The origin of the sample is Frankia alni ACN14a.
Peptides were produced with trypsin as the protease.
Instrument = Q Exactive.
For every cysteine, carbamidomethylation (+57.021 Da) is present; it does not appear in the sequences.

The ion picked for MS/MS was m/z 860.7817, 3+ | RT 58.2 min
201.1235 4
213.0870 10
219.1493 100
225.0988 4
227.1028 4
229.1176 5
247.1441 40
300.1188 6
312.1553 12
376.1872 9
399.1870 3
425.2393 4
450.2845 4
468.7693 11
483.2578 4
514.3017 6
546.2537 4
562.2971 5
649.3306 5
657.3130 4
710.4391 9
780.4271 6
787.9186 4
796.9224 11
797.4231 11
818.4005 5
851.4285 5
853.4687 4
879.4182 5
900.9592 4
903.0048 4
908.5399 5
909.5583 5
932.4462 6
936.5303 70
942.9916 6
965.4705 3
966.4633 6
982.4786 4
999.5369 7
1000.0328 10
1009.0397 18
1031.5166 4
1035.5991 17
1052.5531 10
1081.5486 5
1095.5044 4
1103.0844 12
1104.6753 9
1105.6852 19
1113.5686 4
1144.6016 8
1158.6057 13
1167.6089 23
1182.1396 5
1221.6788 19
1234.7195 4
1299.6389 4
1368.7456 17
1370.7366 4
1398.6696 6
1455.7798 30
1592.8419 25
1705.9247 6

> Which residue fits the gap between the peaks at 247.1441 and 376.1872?
Measured gap 129.0431 versus residue mass 129.0426: a match to glutamate (E).

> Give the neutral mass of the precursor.
The expression (m/z − 1.00728) × 3 evaluates to 2579.323 Da.

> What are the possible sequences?
FVETSPDVIHSFWVPEFLFKR [high]

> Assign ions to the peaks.
| m/z | ion |
|---|---|
| 201.1235 | VE-CO internal |
| 213.0870 | PD internal |
| 219.1493 | a_2 |
| 225.0988 | HS internal |
| 227.1028 | PE internal |
| 229.1176 | VE internal |
| 247.1441 | b_2 |
| 300.1188 | SPD internal |
| 312.1553 | PDV internal |
| 376.1872 | b_3 |
| 399.1870 | SPDV internal |
| 425.2393 | PDVI internal |
| 450.2845 | y_3 |
| 468.7693 | y_7++ |
| 546.2537 | b_5-H2O |
| 562.2971 | PDVIH internal |
| 649.3306 | PDVIHS internal |
| 710.4391 | y_5 |
| 787.9186 | y_12-H2O++ |
| 796.9224 | y_12++ |
| 797.4231 | y_12++ isotope |
| 853.4687 | y_13++ |
| 903.0048 | y_14++ |
| 936.5303 | y_7 |
| 1000.0328 | y_16-H2O++ |
| 1009.0397 | y_16++ |
| 1035.5991 | y_8 |
| 1052.5531 | y_17++ |
| 1103.0844 | y_18++ |
| 1158.6057 | y_19-H2O++ |
| 1167.6089 | y_19++ |
| 1221.6788 | y_9 |
| 1368.7456 | y_10 |
| 1455.7798 | y_11 |
| 1592.8419 | y_12 |
| 1705.9247 | y_13 |

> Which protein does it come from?
Cytochrome c oxidase subunit 2 (cyoA, Q0RFI0), residues 170 to 190.

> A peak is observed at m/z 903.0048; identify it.
The peak at m/z 903.0048 is the ion y_14++, which here means the last 14 residues (VIHSFWVPEFLFKR), charge 2+.

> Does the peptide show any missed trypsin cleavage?
Uncut after K20; total 1.

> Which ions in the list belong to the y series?
y3, y5, y7, y8, y9, y10, y11, y12, y13, y14, y16, y17, y18 and y19.